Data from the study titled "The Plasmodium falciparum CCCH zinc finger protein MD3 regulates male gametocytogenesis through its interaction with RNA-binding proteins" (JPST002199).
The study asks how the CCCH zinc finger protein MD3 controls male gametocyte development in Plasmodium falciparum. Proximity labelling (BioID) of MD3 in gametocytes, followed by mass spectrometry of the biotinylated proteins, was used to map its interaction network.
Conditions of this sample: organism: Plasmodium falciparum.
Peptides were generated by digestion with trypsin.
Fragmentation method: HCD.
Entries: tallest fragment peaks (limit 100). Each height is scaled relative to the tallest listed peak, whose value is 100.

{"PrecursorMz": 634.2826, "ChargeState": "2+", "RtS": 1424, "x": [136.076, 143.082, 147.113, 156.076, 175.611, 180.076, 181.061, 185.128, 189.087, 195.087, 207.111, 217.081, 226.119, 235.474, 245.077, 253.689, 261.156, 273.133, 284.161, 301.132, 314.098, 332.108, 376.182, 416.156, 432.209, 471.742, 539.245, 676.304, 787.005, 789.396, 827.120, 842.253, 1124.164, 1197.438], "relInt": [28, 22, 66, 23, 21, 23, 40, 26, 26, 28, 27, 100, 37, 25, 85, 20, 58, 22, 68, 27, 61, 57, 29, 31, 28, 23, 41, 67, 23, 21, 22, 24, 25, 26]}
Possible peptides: {"DESFIHYDNK": "very strong"}
Chemical formula: C56H78N14O20
Theoretical neutral mass: 1266.5517 Da
Precursor error: -0.8 ppm
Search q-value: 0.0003
Marked peaks: 136.08 = Imm-Y, 147.11 = y1, 217.08 = a2, 245.08 = b2, 261.16 = y2, 273.13 = internal HY-CO, 301.13 = internal HY, 314.10 = b3-H2O, 332.11 = b3, 376.18 = y3, 416.16 = internal HYD, 539.25 = y4, 676.30 = y5, 789.40 = y6